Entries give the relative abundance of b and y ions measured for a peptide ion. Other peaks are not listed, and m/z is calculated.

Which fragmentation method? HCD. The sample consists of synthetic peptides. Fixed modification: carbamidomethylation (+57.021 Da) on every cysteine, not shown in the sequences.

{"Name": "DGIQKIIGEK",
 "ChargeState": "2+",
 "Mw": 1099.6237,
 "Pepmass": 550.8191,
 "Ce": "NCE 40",
 "masses": [147.113, 173.056, 276.155, 286.140, 333.177, 408.253, 413.245, 414.198, 446.261, 464.795, 493.306, 542.293, 559.345, 655.377, 687.440, 815.499],
 "heights": [1000, 127, 130, 372, 785, 43, 53, 157, 593, 40, 149, 114, 339, 175, 359, 271],
 "assignment": ["y1", "b2", "y2", "b3", "y3", "y7²⁺", "b8²⁺", "b4", "y4", "y8²⁺", "y9²⁺", "b5", "y5", "b6", "y6", "y7"]}

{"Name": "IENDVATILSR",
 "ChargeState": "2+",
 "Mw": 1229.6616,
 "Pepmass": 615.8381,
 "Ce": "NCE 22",
 "masses": [175.119, 243.134, 262.151, 357.177, 375.235, 472.204, 488.319, 494.775, 559.296, 571.272, 589.367, 642.309, 660.404, 743.357, 759.472, 856.441, 874.499, 969.525, 988.542, 1117.585],
 "heights": [39, 668, 148, 103, 203, 214, 125, 75, 97, 270, 310, 92, 985, 32, 272, 54, 162, 44, 1000, 125],
 "assignment": ["y1", "b2", "y2", "b3", "y3", "b4", "y4", "y9²⁺", "y10²⁺", "b5", "y5", "b6", "y6", "b7", "y7", "b8", "y8", "b9", "y9", "y10"]}

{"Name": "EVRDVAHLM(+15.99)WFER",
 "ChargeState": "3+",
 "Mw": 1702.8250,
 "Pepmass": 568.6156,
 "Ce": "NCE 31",
 "masses": [175.119, 226.119, 229.118, 304.162, 385.219, 392.676, 404.209, 449.218, 451.230, 460.751, 500.246, 517.747, 534.269, 553.266, 599.315, 602.800, 627.308, 637.309, 660.314, 670.352, 700.843, 738.364, 765.364, 784.345, 807.411, 897.429, 920.495],
 "heights": [299, 15, 28, 37, 16, 23, 1000, 90, 197, 374, 139, 177, 292, 63, 61, 80, 57, 566, 61, 863, 45, 17, 70, 392, 377, 233, 44],
 "assignment": ["y1", "y3²⁺", "b2", "y2", "b3", "y5²⁺", "b7²⁺", "y6²⁺", "y3", "b8²⁺", "b4", "y7²⁺", "b9²⁺", "y8²⁺", "b5", "y9²⁺", "b10²⁺", "y4", "y10²⁺", "b6", "b11²⁺", "y11²⁺", "b12²⁺", "y5", "b7", "y6", "b8"]}

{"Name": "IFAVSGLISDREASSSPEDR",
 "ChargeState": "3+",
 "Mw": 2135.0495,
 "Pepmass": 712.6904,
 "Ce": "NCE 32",
 "masses": [175.119, 261.160, 290.146, 332.197, 516.241, 567.263, 575.319, 603.273, 624.776, 668.292, 690.305, 724.834, 777.337, 781.376, 809.887, 848.374, 853.403, 902.937, 938.456, 1011.990],
 "heights": [139, 402, 78, 276, 39, 140, 12, 10, 15, 107, 18, 149, 34, 69, 330, 34, 879, 395, 1000, 246],
 "assignment": ["y1", "b2", "y2", "b3", "y4", "y10²⁺", "b6", "y5", "y11²⁺", "y12²⁺", "y6", "y13²⁺", "y7", "y14²⁺", "y15²⁺", "y8", "y16²⁺", "y17²⁺", "y18²⁺", "y19²⁺"]}

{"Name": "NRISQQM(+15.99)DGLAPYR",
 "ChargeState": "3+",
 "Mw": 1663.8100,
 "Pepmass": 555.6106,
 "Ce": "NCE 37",
 "masses": [175.119, 218.121, 253.640, 271.151, 300.167, 338.182, 364.196, 384.235, 435.235, 437.714, 471.267, 506.272, 599.326, 619.356, 676.378, 727.385, 791.405, 938.440, 989.447, 1046.468],
 "heights": [463, 164, 9, 333, 92, 120, 47, 216, 880, 33, 328, 1000, 618, 293, 801, 459, 614, 75, 30, 105],
 "assignment": ["y1", "y3²⁺", "y4²⁺", "b2", "b5²⁺", "y2", "b6²⁺", "b3", "y3", "b7²⁺", "b4", "y4", "b5", "y5", "y6", "b6", "y7", "y8", "b8", "b9"]}

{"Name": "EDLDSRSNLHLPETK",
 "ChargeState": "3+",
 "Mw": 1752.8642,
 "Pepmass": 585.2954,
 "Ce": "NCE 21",
 "masses": [147.113, 245.077, 248.160, 362.703, 474.256, 584.273, 587.340, 640.815, 641.349, 698.863, 724.399, 753.863, 755.405, 804.387, 812.918, 917.396, 1030.480],
 "heights": [95, 109, 683, 61, 188, 184, 129, 308, 210, 157, 86, 1000, 256, 100, 86, 29, 27],
 "assignment": ["y1", "b2", "y2", "y6²⁺", "y4", "b10²⁺", "y5", "b11²⁺", "y11²⁺", "y12²⁺", "y6", "b13²⁺", "y13²⁺", "b14²⁺", "y14²⁺", "b8", "b9"]}